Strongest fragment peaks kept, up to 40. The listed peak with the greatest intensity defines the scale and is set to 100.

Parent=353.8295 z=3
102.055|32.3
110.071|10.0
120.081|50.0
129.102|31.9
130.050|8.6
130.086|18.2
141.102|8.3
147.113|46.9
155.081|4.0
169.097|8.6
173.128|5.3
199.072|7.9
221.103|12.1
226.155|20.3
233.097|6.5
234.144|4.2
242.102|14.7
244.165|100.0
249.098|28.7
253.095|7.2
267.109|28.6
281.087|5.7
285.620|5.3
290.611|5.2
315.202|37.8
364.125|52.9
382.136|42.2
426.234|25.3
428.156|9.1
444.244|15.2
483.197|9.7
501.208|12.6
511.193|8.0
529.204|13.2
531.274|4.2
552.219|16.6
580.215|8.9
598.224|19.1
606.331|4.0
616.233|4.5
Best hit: EHDFSEAPK (prob. 99%)
Modifications: none
Chemical formula: C46H66N12O17
Calculated mass: 1058.4669 Da
Error: -0.2 ppm
Matched intensity: 83%
Bonds covered: 7 of 8
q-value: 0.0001
Neutral mass: 1058.467 Da
Order not shown by the fragments: E1-H2
Interpreted peaks:
102.06 → a(1)
110.07 → imm H
120.08 → imm F
129.10 → y(1)-18
130.09 → y(1)-17
141.10 → AP-28 internal
147.11 → y(1)
169.10 → AP internal
226.16 → y(2)-18
244.17 → y(2)
249.10 → b(2)-18
253.10 → HD internal
267.11 → b(2)
315.20 → y(3)
364.13 → b(3)-18
382.14 → b(3)
426.23 → y(4)-18
444.24 → y(4)
501.21 → a(4)
511.19 → b(4)-18
529.20 → b(4)
531.27 → y(5)
598.22 → b(5)-18
616.23 → b(5)

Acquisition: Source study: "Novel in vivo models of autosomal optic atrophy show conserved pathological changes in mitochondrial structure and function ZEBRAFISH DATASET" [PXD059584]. Taxonomy: Danio rerio. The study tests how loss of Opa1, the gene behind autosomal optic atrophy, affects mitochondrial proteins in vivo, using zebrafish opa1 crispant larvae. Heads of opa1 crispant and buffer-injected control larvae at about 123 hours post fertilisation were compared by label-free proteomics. The sample: material: larval heads. Enzymatic digestion was performed using trypsin. The mass spectrometer used for acquisition was Q Exactive. Where isotope peaks gave a fragment's charge, it was converted to its singly charged m/z.